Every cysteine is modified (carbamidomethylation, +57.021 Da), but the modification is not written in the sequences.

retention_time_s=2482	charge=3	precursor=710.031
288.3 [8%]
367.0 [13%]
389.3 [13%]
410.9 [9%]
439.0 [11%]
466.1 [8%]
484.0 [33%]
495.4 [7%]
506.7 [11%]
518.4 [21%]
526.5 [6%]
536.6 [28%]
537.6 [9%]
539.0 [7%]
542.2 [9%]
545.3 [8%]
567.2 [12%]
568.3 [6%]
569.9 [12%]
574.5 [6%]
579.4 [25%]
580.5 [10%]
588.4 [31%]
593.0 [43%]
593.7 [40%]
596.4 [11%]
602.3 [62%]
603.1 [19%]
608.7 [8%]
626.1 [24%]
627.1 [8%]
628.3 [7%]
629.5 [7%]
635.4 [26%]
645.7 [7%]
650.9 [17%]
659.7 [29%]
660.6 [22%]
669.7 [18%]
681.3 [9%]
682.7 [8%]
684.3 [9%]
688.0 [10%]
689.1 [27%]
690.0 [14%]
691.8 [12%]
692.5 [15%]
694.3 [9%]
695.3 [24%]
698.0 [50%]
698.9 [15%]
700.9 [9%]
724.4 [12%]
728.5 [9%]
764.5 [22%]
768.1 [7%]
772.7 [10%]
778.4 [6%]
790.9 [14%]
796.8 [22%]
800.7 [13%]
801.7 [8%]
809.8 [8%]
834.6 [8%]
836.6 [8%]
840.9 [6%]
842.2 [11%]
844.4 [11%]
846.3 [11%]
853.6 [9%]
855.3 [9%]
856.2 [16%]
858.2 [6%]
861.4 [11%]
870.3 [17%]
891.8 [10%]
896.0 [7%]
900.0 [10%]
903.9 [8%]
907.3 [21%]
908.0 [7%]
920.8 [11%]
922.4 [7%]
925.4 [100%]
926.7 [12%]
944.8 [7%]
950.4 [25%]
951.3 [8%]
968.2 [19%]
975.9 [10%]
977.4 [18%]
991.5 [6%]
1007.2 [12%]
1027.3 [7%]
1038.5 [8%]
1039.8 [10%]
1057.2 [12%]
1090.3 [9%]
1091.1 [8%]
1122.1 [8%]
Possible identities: {"KPEQIVFM(ox)TIDEYETIR": "very strong"}
Modifications: oxidation on M8
Explained intensity: 24%
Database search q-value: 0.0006
Protein match: UPF0251 protein C8U37_10850 (C8U37_10850, A0A2T5IL03)
Organism: Trichococcus patagoniensis
Labelled peaks:
mz,ion
288.3,y2
389.3,y3
495.4,b8^2
518.4,y4
596.4,b5
602.3,b10^2
659.7,b11^2
681.3,y5
695.3,b6
724.4,b12^2
870.3,b14^2
920.8,b15^2
925.4,y7
977.4,b16^2
991.5,y16-H2O^2
1038.5,y8

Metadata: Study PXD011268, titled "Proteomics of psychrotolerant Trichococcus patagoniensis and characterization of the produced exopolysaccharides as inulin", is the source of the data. The sample originates from Trichococcus patagoniensis. The study examines cold adaptation in the psychrotolerant bacterium Trichococcus patagoniensis, which grows best at 30 °C but can grow below 0 °C and produces exopolysaccharide in the cold. Proteomes of cells grown at 0 °C and 30 °C were compared in quadruplicate cultures. Each sample was split into 4 gel slices, and the exopolysaccharide was characterised. Experimental condition: strain: DSM 18806T; material: cells; treatment: growth at 0 °C; extract: French press lysate, in-gel tryptic digest; fraction: gel slice d. The proteins had been digested by trypsin. Acquisition details: instrument LTQ Orbitrap, fragmentation CID. Expect fragment mass errors of up to 0.5 m/z.